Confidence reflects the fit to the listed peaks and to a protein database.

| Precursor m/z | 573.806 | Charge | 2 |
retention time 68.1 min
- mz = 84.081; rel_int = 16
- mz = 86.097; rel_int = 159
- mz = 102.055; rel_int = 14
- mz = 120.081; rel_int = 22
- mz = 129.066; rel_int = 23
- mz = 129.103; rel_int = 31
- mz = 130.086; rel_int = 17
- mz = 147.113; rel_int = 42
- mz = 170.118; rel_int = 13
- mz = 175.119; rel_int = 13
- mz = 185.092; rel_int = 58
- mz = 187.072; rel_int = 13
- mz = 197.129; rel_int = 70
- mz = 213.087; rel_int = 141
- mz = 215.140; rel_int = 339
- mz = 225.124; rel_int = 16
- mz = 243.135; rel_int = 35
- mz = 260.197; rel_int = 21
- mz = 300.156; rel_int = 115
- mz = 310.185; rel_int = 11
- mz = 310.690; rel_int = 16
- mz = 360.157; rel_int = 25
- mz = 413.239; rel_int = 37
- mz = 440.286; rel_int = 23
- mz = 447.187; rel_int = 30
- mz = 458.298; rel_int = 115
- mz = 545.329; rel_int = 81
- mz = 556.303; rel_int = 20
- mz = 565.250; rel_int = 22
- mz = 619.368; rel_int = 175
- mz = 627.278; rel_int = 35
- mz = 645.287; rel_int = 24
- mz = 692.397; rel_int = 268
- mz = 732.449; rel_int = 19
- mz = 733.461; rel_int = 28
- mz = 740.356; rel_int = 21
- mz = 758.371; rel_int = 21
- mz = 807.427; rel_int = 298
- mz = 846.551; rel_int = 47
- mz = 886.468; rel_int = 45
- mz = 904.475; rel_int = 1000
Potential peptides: {"EIPDFSPTIK": "99%"}
Chemical formula: C53H83N11O17; Calculated monoisotopic mass: 1145.5968 Da; Explained intensity: 80%; Cleavages seen: 7 of 9; Protein match: WD repeat-containing protein 19 (WDR19, Q8NEZ3); Position in protein: 550-559; Organism: Homo sapiens
Interpreted peaks:
84.081	imm. K-NH3
86.097	imm. L/I
102.055	a1
120.081	imm. F
129.103	y1-H2O
130.086	y1-NH3
147.113	y1
185.092	int SP
213.087	int PD
215.140	a2
225.124	b2-H2O
243.135	b2
260.197	y2
360.157	int PDF
440.286	y4-H2O
447.187	int PDFS
458.298	y4
545.329	y5
645.287	int PDFSPT
692.397	y6
807.427	y7
886.468	y8-H2O
904.475	y8

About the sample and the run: organism=Homo sapiens. Sample conditions: extract: MHC class I immunoprecipitated peptides. Which protease was used? None; the peptides were measured undigested. MS instrument: orbitrap.